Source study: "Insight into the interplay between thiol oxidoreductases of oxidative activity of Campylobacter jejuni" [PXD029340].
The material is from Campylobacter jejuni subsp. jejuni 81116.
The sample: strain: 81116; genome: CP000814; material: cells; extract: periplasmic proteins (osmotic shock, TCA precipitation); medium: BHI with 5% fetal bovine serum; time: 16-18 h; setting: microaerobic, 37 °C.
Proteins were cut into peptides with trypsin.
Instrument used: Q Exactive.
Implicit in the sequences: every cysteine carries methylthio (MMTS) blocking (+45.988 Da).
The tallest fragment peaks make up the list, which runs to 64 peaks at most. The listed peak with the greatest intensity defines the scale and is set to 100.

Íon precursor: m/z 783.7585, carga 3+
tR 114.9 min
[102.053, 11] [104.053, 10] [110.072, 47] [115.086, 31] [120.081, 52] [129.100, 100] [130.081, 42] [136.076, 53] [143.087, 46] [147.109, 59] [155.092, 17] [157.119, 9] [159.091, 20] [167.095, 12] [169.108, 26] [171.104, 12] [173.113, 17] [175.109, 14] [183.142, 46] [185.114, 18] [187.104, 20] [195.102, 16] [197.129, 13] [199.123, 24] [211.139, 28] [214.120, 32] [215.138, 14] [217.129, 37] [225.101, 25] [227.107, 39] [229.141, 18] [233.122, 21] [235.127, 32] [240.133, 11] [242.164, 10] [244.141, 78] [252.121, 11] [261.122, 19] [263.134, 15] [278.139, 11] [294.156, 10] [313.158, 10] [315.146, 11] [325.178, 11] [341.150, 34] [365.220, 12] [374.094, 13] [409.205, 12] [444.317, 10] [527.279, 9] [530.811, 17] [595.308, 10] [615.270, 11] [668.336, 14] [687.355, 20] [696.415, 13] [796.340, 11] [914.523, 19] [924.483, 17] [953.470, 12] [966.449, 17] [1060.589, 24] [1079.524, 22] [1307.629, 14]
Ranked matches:
1) AAAMANHELGLLDKNIQDAIIK (90%)
PTMs: none; Molecular formula: C102H173N29O32S; Precursor error: +0.6 ppm; Backbone bonds with an ion: 7 of 21; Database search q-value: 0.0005; Precursor neutral mass: 2348.254 Da; Residues the ladder does not order: M4-E8, L9-G10, L12-D13, N15-D18, A19-K22
Annotated peaks: y4 444.317; y8 914.523; b3 214.120; b8 796.340; b10 966.449; b11 1079.524; b13 1307.629; b18^2 953.470; y1-18 129.100; a2 115.086; imm. E 102.053; imm. M 104.053; imm. H 110.072